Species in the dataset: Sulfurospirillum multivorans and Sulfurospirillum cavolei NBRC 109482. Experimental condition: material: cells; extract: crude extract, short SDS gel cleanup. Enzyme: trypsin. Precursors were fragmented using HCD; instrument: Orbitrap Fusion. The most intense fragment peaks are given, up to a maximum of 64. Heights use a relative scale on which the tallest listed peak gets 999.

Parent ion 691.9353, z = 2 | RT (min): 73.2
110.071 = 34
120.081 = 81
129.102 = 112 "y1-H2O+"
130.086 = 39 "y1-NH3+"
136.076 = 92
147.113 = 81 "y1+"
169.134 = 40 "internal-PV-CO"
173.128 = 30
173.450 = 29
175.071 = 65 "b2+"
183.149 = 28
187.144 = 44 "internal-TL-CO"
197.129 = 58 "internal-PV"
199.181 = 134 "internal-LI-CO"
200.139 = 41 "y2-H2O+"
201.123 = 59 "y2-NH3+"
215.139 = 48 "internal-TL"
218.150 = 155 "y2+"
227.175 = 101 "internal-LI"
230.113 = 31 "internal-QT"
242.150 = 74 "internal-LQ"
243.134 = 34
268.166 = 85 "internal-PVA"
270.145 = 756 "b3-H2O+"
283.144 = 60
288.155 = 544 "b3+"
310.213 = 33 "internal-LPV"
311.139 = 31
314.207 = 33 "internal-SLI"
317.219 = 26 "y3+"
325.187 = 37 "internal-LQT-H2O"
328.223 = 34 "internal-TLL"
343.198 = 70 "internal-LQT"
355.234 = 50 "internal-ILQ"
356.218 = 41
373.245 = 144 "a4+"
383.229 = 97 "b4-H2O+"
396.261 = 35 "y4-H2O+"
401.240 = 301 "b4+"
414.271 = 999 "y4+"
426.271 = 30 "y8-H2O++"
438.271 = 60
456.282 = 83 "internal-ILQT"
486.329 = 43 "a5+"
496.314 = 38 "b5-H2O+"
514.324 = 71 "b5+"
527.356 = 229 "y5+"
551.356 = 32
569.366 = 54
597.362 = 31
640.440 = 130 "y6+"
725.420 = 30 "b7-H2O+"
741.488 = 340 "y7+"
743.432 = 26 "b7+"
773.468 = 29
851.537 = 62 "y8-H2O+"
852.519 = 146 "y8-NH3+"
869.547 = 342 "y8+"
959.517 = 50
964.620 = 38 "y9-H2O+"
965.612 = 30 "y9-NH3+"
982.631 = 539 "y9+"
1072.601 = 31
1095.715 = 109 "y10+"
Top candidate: SSLILQTLLPVAK
Confidence: 99%
Also possible: none found
Mods: none
Elemental formula: C64H115N15O18
Calculated mass: 1381.8545 Da
Precursor mass error: +1.2 ppm
Share of listed intensity explained: 90%
Measured neutral mass: 1381.856 Da
Residues whose order the peaks leave open: none